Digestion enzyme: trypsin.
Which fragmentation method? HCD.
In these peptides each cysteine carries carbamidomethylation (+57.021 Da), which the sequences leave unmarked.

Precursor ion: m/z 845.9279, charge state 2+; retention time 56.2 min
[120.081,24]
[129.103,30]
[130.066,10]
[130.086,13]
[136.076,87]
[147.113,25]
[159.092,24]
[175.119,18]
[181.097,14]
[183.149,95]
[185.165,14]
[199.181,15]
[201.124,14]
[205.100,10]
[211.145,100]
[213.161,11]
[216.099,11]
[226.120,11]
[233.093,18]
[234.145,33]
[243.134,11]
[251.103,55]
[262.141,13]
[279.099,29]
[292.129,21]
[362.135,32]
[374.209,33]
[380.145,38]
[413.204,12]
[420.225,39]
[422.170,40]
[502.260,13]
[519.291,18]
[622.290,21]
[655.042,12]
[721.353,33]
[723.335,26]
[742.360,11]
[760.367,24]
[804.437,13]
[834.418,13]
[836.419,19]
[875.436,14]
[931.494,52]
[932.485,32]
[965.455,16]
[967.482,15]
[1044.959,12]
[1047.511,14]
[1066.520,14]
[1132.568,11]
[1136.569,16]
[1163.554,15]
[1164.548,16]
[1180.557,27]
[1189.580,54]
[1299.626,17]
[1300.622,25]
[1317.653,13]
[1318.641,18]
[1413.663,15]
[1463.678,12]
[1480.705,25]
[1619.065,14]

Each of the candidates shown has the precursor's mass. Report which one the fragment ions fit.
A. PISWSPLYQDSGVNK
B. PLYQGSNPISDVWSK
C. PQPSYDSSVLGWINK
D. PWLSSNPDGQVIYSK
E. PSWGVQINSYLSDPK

Candidate B: PLYQGSNPISDVWSK.

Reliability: 0.99
Identified fragments: 211.145: b2; 183.149: a2; 136.076: imm(Y); 1189.580: y11; 931.494: y8; 420.225: y3; 721.353: y6; 234.145: y2; 374.209: b3; 129.103: y1-H2O; 147.113: y1; 1480.705: y13; 1300.622: y12-NH3; 760.367: b7; 159.092: imm(W); 292.129: internal YQ; 519.291: y4; 1299.626: y12-H2O; 201.124: internal IS; 502.260: b4; 130.086: y1-NH3; 1317.653: y12; 413.204: internal PISD; 1463.678: y13-NH3; 1132.568: y10; 742.360: b7-H2O